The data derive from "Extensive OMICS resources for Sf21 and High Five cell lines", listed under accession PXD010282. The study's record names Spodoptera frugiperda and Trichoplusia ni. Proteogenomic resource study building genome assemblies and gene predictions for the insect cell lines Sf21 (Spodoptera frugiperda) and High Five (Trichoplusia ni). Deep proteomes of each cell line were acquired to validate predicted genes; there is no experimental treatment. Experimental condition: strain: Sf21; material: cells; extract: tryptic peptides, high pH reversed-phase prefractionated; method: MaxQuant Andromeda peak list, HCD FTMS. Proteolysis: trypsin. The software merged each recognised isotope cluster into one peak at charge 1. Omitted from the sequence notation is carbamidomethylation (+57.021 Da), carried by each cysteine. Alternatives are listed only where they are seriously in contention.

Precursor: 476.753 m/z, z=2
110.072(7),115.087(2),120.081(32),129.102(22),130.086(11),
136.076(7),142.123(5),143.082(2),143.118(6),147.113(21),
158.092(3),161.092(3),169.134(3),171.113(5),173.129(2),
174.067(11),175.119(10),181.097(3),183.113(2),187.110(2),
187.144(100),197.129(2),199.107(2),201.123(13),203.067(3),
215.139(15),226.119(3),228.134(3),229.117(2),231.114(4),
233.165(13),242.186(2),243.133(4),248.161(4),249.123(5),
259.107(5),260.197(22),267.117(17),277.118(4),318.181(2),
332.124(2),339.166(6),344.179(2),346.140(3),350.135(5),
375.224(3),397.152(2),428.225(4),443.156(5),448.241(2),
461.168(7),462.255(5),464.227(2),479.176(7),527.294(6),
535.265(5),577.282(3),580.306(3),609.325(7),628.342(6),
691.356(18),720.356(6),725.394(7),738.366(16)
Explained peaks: a2 (187.144), Imm-F (120.081), y1-H2O (129.102), y2 (260.197), y1 (147.113), y6 (738.366), b2 (215.139), internal DI-CO (201.123), y1-NH3 (130.086), y5 (609.325), internal EFSD (479.176), y6-H2O (720.356), y4 (462.255), internal EF-H2O (259.107), internal EF-CO (249.123), internal FSD (350.135), internal EF (277.118), internal IE (243.133), y3 (375.224), internal SD (203.067), internal DI (229.117), y2-H2O (242.186), b3 (344.179), b2-H2O (197.129), internal FSD-H2O (332.124)
Assignment: TIEFSDIK
Confidence: 0.99
PTMs: none | Chemical formula: C43H69N9O15 | Monoisotopic mass: 951.4913 Da | Share of listed intensity explained: 61% | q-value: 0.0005 | Measured neutral mass: 951.491 Da | Peptide ends: one end was not made by the enzyme | Order taken from the database: T1-I2